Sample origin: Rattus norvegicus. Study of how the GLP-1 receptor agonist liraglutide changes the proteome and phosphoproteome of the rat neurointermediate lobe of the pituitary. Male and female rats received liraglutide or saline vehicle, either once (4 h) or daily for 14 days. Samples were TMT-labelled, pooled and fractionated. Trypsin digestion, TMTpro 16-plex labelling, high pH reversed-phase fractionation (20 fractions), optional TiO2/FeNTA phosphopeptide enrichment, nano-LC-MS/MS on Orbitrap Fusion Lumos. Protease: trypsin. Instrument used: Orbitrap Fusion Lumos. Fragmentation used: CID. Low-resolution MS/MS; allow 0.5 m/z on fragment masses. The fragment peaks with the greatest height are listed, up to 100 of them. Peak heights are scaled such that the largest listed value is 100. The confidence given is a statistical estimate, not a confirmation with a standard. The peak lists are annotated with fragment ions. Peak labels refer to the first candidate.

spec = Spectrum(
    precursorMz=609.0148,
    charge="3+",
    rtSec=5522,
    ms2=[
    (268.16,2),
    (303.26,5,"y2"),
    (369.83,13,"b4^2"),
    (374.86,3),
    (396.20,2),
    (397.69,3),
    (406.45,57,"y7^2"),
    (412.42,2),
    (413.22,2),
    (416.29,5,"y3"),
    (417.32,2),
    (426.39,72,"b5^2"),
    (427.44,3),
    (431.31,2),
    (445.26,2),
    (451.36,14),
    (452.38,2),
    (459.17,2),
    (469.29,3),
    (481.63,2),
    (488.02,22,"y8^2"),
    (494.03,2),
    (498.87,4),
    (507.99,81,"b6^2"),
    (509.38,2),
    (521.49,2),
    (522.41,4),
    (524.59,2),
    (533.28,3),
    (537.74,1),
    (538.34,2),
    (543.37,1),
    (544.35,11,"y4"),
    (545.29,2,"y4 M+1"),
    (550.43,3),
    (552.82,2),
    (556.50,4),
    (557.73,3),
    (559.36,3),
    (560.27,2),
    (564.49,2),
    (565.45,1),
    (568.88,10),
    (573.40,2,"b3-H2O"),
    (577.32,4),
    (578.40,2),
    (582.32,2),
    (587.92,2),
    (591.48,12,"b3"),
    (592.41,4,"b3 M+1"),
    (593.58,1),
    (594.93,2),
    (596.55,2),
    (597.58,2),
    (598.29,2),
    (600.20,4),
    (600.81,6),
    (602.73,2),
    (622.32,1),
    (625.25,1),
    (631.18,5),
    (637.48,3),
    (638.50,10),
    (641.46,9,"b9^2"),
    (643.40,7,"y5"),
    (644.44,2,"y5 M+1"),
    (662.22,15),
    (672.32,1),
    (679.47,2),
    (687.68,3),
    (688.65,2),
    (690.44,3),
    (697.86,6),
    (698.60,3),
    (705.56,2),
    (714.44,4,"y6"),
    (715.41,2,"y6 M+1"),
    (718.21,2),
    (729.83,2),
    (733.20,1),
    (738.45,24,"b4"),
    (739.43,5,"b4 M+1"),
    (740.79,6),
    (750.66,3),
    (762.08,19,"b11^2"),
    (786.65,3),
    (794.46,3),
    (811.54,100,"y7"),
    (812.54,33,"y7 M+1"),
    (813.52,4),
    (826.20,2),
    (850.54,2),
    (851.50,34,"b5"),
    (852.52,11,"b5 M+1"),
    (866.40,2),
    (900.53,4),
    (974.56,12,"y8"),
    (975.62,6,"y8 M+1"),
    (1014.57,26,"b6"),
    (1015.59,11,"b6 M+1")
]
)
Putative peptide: (+304.21)-SAQFLYPAVQLQR, 99%
Elemental formula: C78[13C]7H134N20[15N]2O22
Calculated monoisotopic mass: 1824.0219 Da
Mass error: +0.4 ppm
Backbone bonds with an ion: 9 of 12
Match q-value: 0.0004
Source protein: Alpha-mannosidase 2C1 (Man2c1, P21139)
Taxon: Rattus norvegicus
Measured neutral mass: 1824.023 Da